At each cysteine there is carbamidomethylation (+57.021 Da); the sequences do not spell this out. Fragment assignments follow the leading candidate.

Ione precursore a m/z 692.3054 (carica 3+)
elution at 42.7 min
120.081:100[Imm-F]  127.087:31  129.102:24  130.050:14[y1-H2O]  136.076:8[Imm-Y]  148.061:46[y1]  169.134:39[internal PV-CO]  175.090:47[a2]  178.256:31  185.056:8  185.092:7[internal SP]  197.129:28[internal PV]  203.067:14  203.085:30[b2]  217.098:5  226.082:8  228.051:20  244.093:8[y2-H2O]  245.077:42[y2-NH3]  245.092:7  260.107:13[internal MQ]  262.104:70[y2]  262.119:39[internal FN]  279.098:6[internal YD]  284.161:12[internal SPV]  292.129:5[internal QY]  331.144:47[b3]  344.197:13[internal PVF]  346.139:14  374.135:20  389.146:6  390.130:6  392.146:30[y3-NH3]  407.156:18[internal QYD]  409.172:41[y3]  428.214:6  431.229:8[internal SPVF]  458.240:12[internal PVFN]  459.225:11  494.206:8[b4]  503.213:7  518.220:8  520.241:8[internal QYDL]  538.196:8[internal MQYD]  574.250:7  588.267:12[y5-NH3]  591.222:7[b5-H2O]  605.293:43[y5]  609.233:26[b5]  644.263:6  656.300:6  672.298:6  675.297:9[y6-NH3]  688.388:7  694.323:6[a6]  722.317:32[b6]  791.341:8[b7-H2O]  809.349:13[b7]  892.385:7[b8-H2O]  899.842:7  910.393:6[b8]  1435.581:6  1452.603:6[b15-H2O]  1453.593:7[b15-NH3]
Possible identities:
  AMQYDLSTTGGNSGSPVFNE - 0.99
Modifications: none | Elemental formula: C87H131N23O34S | Calculated monoisotopic mass: 2073.8949 Da | Mass error: -0.3 ppm | Matched intensity: 77% | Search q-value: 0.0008 | Protein match: Glutamyl endopeptidase (sspA, P0C1U8) | Protein positions: 225-244 | Organism: Staphylococcus aureus | Precursor neutral mass: 2073.894 Da

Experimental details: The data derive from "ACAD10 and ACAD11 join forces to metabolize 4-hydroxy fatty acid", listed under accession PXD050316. organism=Homo sapiens. Conditions of this sample: material: cell lysate affinity pull-down; extract: anti-HA pull-down. The protein sample was treated with Glu-C for digestion. Instrument: Orbitrap Fusion Lumos; fragmentation: HCD.